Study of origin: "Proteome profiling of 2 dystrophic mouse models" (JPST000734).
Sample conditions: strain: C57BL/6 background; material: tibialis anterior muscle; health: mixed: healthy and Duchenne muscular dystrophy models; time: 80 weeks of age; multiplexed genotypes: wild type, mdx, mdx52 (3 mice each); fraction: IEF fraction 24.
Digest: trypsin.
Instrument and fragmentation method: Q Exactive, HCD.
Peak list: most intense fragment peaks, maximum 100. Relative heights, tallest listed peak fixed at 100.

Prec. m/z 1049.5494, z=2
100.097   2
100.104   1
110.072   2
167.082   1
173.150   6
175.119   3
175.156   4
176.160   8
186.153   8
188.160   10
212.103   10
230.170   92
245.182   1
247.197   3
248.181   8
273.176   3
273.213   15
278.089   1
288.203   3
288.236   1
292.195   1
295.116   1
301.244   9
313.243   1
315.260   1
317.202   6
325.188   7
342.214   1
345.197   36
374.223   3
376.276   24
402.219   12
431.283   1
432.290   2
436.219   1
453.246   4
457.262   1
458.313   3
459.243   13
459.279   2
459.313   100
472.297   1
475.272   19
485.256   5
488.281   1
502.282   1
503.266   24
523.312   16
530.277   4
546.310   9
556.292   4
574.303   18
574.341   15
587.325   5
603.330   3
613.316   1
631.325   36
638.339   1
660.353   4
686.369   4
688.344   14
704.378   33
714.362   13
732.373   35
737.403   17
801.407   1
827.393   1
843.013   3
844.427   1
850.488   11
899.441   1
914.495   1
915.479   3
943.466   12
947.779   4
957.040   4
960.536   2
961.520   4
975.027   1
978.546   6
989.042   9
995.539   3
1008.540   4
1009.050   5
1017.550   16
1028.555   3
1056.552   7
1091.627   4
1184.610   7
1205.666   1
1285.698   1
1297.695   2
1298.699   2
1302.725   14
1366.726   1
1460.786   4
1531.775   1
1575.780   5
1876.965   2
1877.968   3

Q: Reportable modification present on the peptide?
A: Yes. Mods: a TMT 6/10/11-plex tag on the N-terminus, oxidation on M14 and a TMT 6/10/11-plex tag on K15.

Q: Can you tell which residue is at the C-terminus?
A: Lysine, K.

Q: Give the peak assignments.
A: 376.28 [y(1)], 523.31 [y(2)], 638.34 [y(3)], 801.41 [y(4)], 1366.73 [y(9)], 345.20 [b(1)], 402.22 [b(2)], 503.27 [b(3)], 574.30 [b(4)], 631.33 [b(5)], 732.37 [b(6)], 943.47 [b(8)], 1056.55 [b(9)], 1184.61 [b(10)], 1297.70 [b(11)], 1575.78 [b(13)], 459.31 [y(2)-CH4SO], 574.34 [y(3)-CH4SO], 737.40 [y(4)-CH4SO], 850.49 [y(5)-CH4SO], 978.55 [y(6)-CH4SO], 1091.63 [y(7)-CH4SO], 1205.67 [y(8)-CH4SO], 1302.73 [y(9)-CH4SO], 485.26 [b(3)-H2O], 556.29 [b(4)-H2O], 613.32 [b(5)-H2O], 714.36 [b(6)-H2O], 317.20 [a(1)], 374.22 [a(2)], 475.27 [a(3)], 546.31 [a(4)], 603.33 [a(5)], 704.38 [a(6)], 915.48 [a(8)], 1028.56 [a(9)], 1017.55 [precursor-CH4SO++], 325.19 [internal PNL], 453.25 [internal PNLQ], 230.17 [whole tag], 1298.70 [b(11) isotope]

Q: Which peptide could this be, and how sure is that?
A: (tmt)-DGTAGTPNLQLYDM(ox)K(tmt) (secure, 99%)

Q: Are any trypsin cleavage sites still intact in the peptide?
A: No site was missed.

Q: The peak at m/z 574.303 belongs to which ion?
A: m/z 574.303 = b(4); the first 4 residues (DGTA), charge 1+.

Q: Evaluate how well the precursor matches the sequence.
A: Theoretical m/z = 1049.5482, thus error = +1.2 ppm.

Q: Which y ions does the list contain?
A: y1, y2, y3, y4 and y9.